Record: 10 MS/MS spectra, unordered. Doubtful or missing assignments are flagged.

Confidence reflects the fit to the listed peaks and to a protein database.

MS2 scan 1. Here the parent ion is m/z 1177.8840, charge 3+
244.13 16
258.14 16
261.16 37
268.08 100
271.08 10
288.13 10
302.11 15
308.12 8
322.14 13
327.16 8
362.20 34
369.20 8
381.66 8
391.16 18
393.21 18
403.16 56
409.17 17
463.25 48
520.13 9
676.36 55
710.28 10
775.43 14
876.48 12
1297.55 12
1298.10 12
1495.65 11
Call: LSGYTWDISYGDGSSASGDVYRDTVTVGGVTTNK isolated at M+3
Match confidence: 0.60
Also possible: something unlisted 0.40
Peaks accounted for:
m/z 244.13: y2-NH3
m/z 258.14: b3
m/z 261.16: y2
m/z 288.13: int TW
m/z 302.11: int WD
m/z 308.12: int SGY
m/z 322.14: int GYT
m/z 362.20: y3
m/z 403.16: int TWD
m/z 409.17: int SGYT
m/z 463.25: y4
m/z 676.36: y7
m/z 775.43: y8
m/z 876.48: y9

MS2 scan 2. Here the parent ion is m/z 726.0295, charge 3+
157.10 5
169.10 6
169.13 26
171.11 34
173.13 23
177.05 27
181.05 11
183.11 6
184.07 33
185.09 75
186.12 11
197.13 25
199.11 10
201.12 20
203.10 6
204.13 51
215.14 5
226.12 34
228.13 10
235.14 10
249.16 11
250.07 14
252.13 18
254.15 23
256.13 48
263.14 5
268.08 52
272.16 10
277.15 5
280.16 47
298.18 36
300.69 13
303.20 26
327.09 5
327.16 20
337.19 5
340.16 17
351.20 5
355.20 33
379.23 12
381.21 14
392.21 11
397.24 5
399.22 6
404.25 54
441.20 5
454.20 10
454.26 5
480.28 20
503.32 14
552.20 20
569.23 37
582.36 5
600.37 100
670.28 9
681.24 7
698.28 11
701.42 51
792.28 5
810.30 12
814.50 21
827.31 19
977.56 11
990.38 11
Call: AVTTPQNNDEEYLTPVTVGK
Match confidence: 0.99
Also possible: none
Precursor error: -1.3 ppm
Matched intensity: 51%
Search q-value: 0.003
Peptide ends: one end was not made by the enzyme
Order taken from the database: A1-V2, T4-E11, G19-K20
Peaks accounted for:
m/z 171.11: b2
m/z 186.12: y2-H2O
m/z 204.13: y2
m/z 254.15: b3-H2O
m/z 272.16: b3
m/z 280.16: int TPV-H2O
m/z 298.18: int TPV
m/z 300.69: y6²⁺
m/z 303.20: y3
m/z 327.16: int TPQ
m/z 340.16: int PQN
m/z 355.20: b4-H2O
m/z 397.24: int PVTV
m/z 399.22: int VTTP
m/z 404.25: y4
m/z 454.20: int PQNN
m/z 454.26: int PVTVG
m/z 480.28: y9-H2O²⁺
m/z 503.32: y5
m/z 569.23: int PQNND
m/z 582.36: y6-H2O
m/z 600.37: y6
m/z 701.42: y7
m/z 814.50: y8
m/z 977.56: y9

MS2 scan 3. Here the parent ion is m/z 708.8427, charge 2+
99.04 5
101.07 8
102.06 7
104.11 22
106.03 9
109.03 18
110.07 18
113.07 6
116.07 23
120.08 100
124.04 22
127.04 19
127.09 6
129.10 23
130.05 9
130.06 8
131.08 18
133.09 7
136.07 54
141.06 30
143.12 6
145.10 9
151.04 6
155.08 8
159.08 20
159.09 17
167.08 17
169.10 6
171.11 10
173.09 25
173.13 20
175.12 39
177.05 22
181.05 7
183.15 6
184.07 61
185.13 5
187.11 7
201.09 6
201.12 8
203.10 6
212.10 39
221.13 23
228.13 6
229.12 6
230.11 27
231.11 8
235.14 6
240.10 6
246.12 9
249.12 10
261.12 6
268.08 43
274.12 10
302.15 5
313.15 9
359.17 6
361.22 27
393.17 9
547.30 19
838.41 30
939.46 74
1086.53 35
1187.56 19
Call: GTATFTQYWSVR
Match confidence: 0.99
Also possible: none
Precursor error: -8.8 ppm
Matched intensity: 60%
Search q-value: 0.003
Peptide ends: one end was not made by the enzyme
Order taken from the database: G1-T2, Q7-Y8, S10-V11
Peaks accounted for:
m/z 101.07: imm Q
m/z 120.08: imm F
m/z 131.08: a2
m/z 136.07: imm Y
m/z 141.06: b2-H2O
m/z 145.10: int TA-CO
m/z 155.08: int TA-H2O
m/z 159.08: b2
m/z 159.09: imm W
m/z 169.10: int SV-H2O
m/z 173.09: int TA
m/z 175.12: y1
m/z 187.11: int SV
m/z 212.10: b3-H2O
m/z 221.13: int TF-CO
m/z 230.11: b3
m/z 231.11: int TF-H2O
m/z 246.12: int WS-CO
m/z 249.12: int TF
m/z 274.12: int WS
m/z 313.15: b4-H2O
m/z 361.22: y3
m/z 393.17: int TQY
m/z 547.30: y4
m/z 838.41: y6
m/z 939.46: y7
m/z 1086.53: y8
m/z 1187.56: y9

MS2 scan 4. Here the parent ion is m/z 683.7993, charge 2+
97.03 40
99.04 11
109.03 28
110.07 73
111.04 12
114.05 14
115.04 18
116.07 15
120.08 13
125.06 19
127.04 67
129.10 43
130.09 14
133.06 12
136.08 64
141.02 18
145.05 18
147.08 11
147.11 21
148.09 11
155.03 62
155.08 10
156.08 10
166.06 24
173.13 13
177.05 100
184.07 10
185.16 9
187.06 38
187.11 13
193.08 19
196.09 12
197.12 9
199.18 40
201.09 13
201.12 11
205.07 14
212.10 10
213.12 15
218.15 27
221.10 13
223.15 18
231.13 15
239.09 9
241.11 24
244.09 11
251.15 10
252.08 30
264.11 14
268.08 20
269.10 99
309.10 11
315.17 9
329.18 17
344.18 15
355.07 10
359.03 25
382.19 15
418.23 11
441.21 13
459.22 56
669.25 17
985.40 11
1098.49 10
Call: MHIDDSSYAEAK
Match confidence: 0.80
Also possible: something unlisted 0.20
Peaks accounted for:
m/z 110.07: imm H
m/z 129.10: y1-H2O
m/z 130.09: y1-NH3
m/z 136.08: imm Y
m/z 147.11: y1
m/z 201.12: y2-NH3
m/z 218.15: y2
m/z 241.11: a2
m/z 269.10: b2
m/z 329.18: y3-H2O
m/z 382.19: b3
m/z 418.23: y4
m/z 985.40: y9
m/z 1098.49: y10

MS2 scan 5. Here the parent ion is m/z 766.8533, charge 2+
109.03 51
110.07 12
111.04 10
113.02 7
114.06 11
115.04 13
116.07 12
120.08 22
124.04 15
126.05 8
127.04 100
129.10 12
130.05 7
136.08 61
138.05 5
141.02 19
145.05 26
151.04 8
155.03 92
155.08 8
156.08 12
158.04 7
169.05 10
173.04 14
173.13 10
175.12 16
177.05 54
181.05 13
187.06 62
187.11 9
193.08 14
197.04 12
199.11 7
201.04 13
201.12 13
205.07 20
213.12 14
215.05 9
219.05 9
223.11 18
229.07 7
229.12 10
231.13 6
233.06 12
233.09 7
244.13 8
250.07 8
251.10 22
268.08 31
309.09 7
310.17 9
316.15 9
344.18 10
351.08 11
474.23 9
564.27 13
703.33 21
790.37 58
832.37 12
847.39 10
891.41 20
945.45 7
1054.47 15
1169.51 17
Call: YSIDYTPEASSGSR
Match confidence: 0.90
Also possible: none
Precursor error: +8.5 ppm
Matched intensity: 22%
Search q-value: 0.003
Source protein: tripeptidyl-peptidase II (An08g04640, A0A3F3RYD5)
Peptide ends: one end was not made by the enzyme
Order taken from the database: Y1-S2, P7-E8, A9-S13
Peaks accounted for:
m/z 136.08: imm Y
m/z 175.12: y1
m/z 223.11: a2
m/z 233.09: b2-H2O
m/z 251.10: b2
m/z 316.15: int SID
m/z 564.27: y6
m/z 790.37: y8
m/z 891.41: y9
m/z 1054.47: y10
m/z 1169.51: y11

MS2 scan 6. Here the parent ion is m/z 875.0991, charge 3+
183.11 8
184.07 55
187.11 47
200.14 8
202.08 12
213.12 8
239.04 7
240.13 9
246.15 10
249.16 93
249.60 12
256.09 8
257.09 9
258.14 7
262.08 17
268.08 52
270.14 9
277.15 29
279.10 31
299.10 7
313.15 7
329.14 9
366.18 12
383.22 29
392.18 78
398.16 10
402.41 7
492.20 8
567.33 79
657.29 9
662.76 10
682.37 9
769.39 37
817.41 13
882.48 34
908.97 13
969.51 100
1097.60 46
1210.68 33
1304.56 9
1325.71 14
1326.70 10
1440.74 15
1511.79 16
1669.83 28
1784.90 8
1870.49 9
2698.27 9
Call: IYDVNSNFGTADDLKSLSDALHAR isolated at M+1
Match confidence: 0.90
Also possible: none
Matched intensity: 72%
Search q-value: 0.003
Order taken from the database: I1-Y2, V4-N7, G9-T10, A20-L21, A23-R24
Peaks accounted for:
m/z 184.07: int NS-H2O
m/z 202.08: int NS
m/z 246.15: y2
m/z 249.16: a2
m/z 277.15: b2
m/z 279.10: int YD
m/z 329.14: int DVN
m/z 366.18: y3-NH3
m/z 383.22: y3
m/z 392.18: b3
m/z 492.20: int YDVN
m/z 567.33: y5
m/z 682.37: y6
m/z 769.39: y7
m/z 882.48: y8
m/z 908.97: y17²⁺
m/z 969.51: y9
m/z 1097.60: y10
m/z 1210.68: y11
m/z 1325.71: y12
m/z 1440.74: y13
m/z 1511.79: y14
m/z 1669.83: y16

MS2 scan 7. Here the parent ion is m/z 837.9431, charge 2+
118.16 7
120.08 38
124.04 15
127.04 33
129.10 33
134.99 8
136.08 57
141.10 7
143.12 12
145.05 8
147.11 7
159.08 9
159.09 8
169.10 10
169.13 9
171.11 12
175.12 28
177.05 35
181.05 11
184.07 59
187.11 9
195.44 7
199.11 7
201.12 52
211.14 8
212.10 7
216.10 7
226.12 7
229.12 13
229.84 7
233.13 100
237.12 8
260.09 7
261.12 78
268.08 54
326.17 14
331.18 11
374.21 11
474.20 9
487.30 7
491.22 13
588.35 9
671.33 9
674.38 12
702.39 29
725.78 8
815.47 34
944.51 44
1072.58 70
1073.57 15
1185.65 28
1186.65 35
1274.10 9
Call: DLPYLQELNTNVVR isolated at M+1
Match confidence: 0.98
Also possible: none
Matched intensity: 38%
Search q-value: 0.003
Order taken from the database: D1-L2, N11-V13
Peaks accounted for:
m/z 136.08: imm Y
m/z 175.12: y1
m/z 201.12: a2
m/z 229.12: b2
m/z 326.17: b3
m/z 374.21: int LPY
m/z 487.30: y4
m/z 588.35: y5
m/z 702.39: y6
m/z 815.47: y7
m/z 944.51: y8
m/z 1072.58: y9
m/z 1185.65: y10
m/z 1186.65: y10 13C

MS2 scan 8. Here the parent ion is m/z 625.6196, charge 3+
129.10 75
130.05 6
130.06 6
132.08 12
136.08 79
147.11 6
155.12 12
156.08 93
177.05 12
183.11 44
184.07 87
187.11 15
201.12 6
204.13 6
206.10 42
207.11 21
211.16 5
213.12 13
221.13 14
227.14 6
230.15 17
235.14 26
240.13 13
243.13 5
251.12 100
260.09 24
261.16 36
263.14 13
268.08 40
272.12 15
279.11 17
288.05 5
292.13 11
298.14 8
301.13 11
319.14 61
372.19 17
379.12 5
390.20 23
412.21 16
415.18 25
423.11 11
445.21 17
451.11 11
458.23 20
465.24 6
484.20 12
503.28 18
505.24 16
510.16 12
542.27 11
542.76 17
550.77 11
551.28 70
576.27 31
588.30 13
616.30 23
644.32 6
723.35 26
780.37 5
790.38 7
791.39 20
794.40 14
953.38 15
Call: TKSGDVSFDNTFASVYH
Match confidence: 0.90
Also possible: none
Precursor error: -6.0 ppm
Matched intensity: 26%
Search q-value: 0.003
Peptide ends: one end was not made by the enzyme
Order taken from the database: T1-K2, S3-V6, S7-F12, S14-V15
Peaks accounted for:
m/z 136.08: imm Y
m/z 156.08: y1
m/z 213.12: b2-NH3
m/z 230.15: b2
m/z 260.09: int SGD
m/z 272.12: int GDV
m/z 301.13: y2-H2O
m/z 319.14: y2
m/z 505.24: y4
m/z 576.27: y5
m/z 588.30: b6

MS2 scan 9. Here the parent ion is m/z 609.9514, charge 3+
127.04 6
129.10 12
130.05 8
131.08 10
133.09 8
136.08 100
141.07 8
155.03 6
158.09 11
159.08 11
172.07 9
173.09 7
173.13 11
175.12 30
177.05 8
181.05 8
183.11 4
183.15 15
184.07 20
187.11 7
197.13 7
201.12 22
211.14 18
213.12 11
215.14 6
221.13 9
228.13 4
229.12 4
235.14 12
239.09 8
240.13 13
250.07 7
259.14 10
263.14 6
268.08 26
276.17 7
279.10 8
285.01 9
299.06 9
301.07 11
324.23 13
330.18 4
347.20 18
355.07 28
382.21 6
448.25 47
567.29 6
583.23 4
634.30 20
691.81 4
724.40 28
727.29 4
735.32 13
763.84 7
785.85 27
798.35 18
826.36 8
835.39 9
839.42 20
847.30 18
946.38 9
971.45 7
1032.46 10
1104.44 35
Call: GTVTSDGSVYDIYTATR + a sodium ion in place of a proton (+21.982 Da) (site open)
Match confidence: 0.90
Also possible: none
Peaks accounted for:
m/z 131.08: a2
m/z 136.08: imm Y
m/z 141.07: b2-H2O
m/z 158.09: y1-NH3
m/z 159.08: b2
m/z 173.09: int TA
m/z 173.13: int TV-CO
m/z 175.12: y1
m/z 183.11: int TV-H2O
m/z 187.11: int SV
m/z 201.12: int TV
m/z 229.12: int DI
m/z 235.14: int VY-CO
m/z 240.13: b3-H2O
m/z 259.14: y2-NH3
m/z 263.14: int VY
m/z 276.17: y2
m/z 279.10: int YD
m/z 330.18: y3-NH3
m/z 347.20: y3
m/z 448.25: y4
m/z 583.23: b6
m/z 691.81: y12²⁺
m/z 724.40: y6
m/z 727.29: b8
m/z 735.32: y13²⁺
m/z 785.85: y14²⁺
m/z 835.39: y15²⁺
m/z 839.42: y7
m/z 1104.44: b11

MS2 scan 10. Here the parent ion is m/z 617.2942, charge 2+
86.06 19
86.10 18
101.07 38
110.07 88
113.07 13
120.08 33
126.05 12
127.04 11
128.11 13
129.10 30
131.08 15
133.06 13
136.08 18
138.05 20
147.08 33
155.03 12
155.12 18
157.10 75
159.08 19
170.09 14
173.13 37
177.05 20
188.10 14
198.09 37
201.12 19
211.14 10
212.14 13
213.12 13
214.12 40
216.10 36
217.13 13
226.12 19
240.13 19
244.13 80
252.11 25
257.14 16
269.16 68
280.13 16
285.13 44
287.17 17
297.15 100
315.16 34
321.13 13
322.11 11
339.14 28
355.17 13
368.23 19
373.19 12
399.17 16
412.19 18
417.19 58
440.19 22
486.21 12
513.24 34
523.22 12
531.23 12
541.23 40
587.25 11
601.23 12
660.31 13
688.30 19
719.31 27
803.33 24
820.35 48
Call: VGGTVTTSNHFN
Match confidence: 0.99
Also possible: none
Precursor error: -3.8 ppm
Matched intensity: 47%
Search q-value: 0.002
Peptide ends: one end was not made by the enzyme
Order taken from the database: V1-G2, T7-S8
Peaks accounted for:
m/z 110.07: imm H
m/z 120.08: imm F
m/z 129.10: a2
m/z 133.06: y1
m/z 157.10: b2
m/z 198.09: int GGT-H2O
m/z 214.12: b3
m/z 216.10: int GGT
m/z 280.13: y2
m/z 287.17: a4
m/z 297.15: b4-H2O
m/z 315.16: b4
m/z 321.13: int SNH-H2O
m/z 339.14: int SNH
m/z 399.17: y3-H2O
m/z 417.19: y3
m/z 440.19: int TSNH
m/z 486.21: int SNHF
m/z 531.23: y4
m/z 601.23: y5-NH3
m/z 719.31: y6
m/z 803.33: y7-NH3
m/z 820.35: y7

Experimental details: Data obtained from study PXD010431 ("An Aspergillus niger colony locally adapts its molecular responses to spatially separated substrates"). Material from Aspergillus niger was analysed. The study asks whether a single Aspergillus niger colony adapts its molecular responses locally when different parts of it grow on spatially separated carbon substrates (glucose, wheat bran, sugar beet pulp). Colony sections were profiled by transcriptomics, proteomics and metabolomics; this dataset holds a proteomics run. Recorded for this sample: extract: tryptic peptides. Proteolytic enzyme: trypsin. Instrument of acquisition: Q Exactive.